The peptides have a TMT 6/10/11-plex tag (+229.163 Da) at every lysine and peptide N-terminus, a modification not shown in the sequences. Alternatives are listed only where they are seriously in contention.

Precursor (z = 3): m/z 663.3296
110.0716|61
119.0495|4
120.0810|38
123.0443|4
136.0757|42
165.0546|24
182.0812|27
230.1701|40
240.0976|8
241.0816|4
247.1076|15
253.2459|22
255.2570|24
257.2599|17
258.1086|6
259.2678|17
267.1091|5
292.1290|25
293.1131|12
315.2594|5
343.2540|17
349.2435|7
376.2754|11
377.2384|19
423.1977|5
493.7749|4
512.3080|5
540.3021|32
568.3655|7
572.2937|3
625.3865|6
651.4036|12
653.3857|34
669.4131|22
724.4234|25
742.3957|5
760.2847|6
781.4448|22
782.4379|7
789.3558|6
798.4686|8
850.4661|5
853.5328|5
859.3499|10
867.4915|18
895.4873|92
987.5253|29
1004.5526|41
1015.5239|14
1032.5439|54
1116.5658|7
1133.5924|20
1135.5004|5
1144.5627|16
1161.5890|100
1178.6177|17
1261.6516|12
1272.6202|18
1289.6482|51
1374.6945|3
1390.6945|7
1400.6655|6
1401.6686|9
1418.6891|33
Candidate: FYLAGNHEQEFLQY [firm]
PTMs: only the fixed ones
Calculated monoisotopic mass: 1986.9679 Da
Mass error: -0.5 ppm
Share of listed intensity explained: 73%
Backbone bonds with an ion: 11 of 13
Cleavage: one end was not made by the enzyme
Annotated peaks: 110.0716 (imm(H)) | 120.0810 (imm(F)) | 136.0757 (imm(Y)) | 182.0812 (y_1) | 230.1701 (intact tag) | 240.0976 (int(EQ-H2O)) | 258.1086 (int(EQ)) | 267.1091 (int(HE)) | 292.1290 (y_2-H2O) | 293.1131 (y_2-NH3) | 349.2435 (a_1) | 377.2384 (b_1) | 512.3080 (a_2) | 540.3021 (b_2) | 572.2937 (b_8-H2O 2+) | 625.3865 (a_3) | 653.3857 (b_3) | 724.4234 (b_4) | 781.4448 (b_5) | 867.4915 (a_6) | 895.4873 (b_6) | 1004.5526 (a_7) | 1015.5239 (b_7-NH3) | 1032.5439 (b_7) | 1133.5924 (a_8) | 1144.5627 (b_8-NH3) | 1161.5890 (b_8) | 1261.6516 (a_9) | 1272.6202 (b_9-NH3) | 1289.6482 (b_9) | 1390.6945 (a_10) | 1401.6686 (b_10-NH3) | 1418.6891 (b_10)

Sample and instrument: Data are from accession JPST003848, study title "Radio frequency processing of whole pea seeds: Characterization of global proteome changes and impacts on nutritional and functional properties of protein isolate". Organism(s): Lathyrus oleraceus subsp. oleraceus. The sample: material: seed protein isolate. The protein sample was treated with trypsin for digestion. The measurements were made on Q Exactive.